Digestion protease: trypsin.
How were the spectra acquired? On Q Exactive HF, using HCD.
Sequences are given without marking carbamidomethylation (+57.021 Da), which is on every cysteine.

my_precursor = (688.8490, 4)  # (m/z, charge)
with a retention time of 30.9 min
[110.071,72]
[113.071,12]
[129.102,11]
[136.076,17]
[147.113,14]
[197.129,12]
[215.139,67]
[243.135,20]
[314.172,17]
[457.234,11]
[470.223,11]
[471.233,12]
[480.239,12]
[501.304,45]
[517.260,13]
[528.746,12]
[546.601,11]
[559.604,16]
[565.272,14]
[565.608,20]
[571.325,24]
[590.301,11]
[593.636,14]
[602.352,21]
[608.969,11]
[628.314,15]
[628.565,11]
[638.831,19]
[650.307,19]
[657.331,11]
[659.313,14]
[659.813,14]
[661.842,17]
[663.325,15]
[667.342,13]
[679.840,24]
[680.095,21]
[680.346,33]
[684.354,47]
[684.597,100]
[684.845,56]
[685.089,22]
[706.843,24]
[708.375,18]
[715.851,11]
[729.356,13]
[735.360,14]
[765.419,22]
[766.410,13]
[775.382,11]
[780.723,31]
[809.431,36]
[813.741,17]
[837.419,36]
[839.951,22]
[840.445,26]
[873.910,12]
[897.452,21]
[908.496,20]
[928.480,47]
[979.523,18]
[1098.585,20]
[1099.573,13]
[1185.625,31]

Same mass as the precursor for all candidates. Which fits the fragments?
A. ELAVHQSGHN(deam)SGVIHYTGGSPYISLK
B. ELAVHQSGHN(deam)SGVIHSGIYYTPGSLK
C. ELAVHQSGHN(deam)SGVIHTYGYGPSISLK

B: ELAVHQSGHN(deam)SGVIHSGIYYTPGSLK.

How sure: 90%
Explained peaks: y1 = 147.11, y5 = 501.30, y6 = 602.35, y7 = 765.42, y8 = 928.48, y10 = 1098.59, y11 = 1185.63, y12²⁺ = 661.84, y16²⁺ = 839.95, y17²⁺ = 897.45, y22³⁺ = 780.72, y23³⁺ = 813.74, y24³⁺ = 837.42, y24⁴⁺ = 628.31, b2 = 243.14, b3 = 314.17, b9²⁺ = 480.24, b13²⁺ = 659.31, b14²⁺ = 715.85, b18³⁺ = 608.97, b19³⁺ = 663.33, y1-H2O = 129.10, b9-H2O²⁺ = 471.23, b10-H2O²⁺ = 528.75, b13-H2O²⁺ = 650.31, b14-H2O²⁺ = 706.84, b15-H2O²⁺ = 775.38, a2 = 215.14, prec-H2O⁴⁺ = 684.35, prec-NH3⁴⁺ = 684.60, imm. H = 110.07, imm. Y = 136.08, y24⁴⁺+i = 628.57, b13²⁺+i = 659.81, prec-NH3⁴⁺+i = 684.85, prec-NH3⁴⁺+2i = 685.09, y16²⁺+i = 840.45